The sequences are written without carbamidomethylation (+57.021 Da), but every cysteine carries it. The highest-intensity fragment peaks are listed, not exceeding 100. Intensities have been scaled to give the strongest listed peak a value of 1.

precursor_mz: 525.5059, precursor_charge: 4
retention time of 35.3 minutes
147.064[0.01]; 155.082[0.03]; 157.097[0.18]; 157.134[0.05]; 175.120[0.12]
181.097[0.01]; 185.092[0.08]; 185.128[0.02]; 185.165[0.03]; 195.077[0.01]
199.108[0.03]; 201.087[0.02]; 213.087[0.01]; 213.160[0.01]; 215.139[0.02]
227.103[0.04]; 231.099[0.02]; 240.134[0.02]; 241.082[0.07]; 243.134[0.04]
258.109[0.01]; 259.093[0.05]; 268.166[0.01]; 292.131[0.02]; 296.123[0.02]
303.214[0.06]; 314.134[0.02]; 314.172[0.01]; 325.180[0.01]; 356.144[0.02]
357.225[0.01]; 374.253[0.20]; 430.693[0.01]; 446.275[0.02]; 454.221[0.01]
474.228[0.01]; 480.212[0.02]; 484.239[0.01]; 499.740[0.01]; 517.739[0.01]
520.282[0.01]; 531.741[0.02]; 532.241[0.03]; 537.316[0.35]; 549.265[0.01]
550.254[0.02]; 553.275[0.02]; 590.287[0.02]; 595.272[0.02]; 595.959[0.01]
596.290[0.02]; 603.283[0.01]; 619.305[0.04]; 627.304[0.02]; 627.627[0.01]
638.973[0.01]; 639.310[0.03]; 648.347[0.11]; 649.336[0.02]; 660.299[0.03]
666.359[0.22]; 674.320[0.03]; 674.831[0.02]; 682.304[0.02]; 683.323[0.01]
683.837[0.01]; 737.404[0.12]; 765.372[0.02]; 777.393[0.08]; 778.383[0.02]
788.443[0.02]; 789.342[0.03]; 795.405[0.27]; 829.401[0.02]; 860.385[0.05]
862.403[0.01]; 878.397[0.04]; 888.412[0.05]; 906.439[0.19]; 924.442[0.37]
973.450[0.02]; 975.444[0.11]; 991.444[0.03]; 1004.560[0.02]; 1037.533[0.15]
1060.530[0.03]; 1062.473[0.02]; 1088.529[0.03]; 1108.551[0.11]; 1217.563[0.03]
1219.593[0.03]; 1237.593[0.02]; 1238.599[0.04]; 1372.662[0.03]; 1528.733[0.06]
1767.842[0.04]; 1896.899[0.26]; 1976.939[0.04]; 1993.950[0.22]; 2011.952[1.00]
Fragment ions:
y1 +R 175.120
y2 +K 303.214
y3 +A 374.253
y4 +Y 537.316
y5 +E 666.359
y6 +E 795.405
y7 +E 924.442
y8 +I 1037.533
y9 +A 1108.551
y10 +E 1237.593
y10++ 619.305
y11++ +Q 683.323
y12 +Y 1528.733
y14+++ +EK 595.959
y15+++ +E 638.973
y16 +P 2011.952
b2 +SP 185.092
b3 +E 314.134
b7 862.403
b8 +E 991.444
b9 +A 1062.473
b9++ 531.741
y3-NH3 357.225
y4-NH3 520.282
y5-H2O 648.347
y5-NH3 649.336
y6-H2O 777.393
y6-NH3 778.383
y7-H2O 906.439
y10-H2O 1219.593
y11-H2O++ 674.320
y11-NH3++ 674.831
y14-H2O 1767.842
y15-H2O 1896.899
y16-H2O 1993.950
b3-H2O 296.123
a2 157.097
int(AI-CO) 157.134
int(AI) 185.128
int(PE-CO) 199.108
int(EA) 201.087
int(IE-CO) 215.139
int(PE) 227.103
int(EE-CO) 231.099
int(EE-H2O) 241.082
int(IE) 243.134
int(QE) 258.109
int(EE) 259.093
int(YQ) 292.131
int(EAI) 314.172
int(PEE) 356.144
int(PEEK) 484.239
int(EKYQ) 549.265
int(EEKY) 550.254
y14+++ isotope 596.290
Best hit: SPEEKYQEAIEEEYAKR (99%)
Modifications: none
Molecular formula: C91H139N23O34
Monoisotopic mass: 2097.9855 Da
Intensity explained: 80%
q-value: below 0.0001
Observed mass: 2097.994 Da

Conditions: Organism of origin: Sordaria macrospora. The sample: strain: R19027 (wild type); genotype: wild type; genome: PRJNA391581; material: mycelium; time: 7 days; medium: BMM liquid medium; method: trypsin digestion, pH 8. Digestion enzyme: trypsin.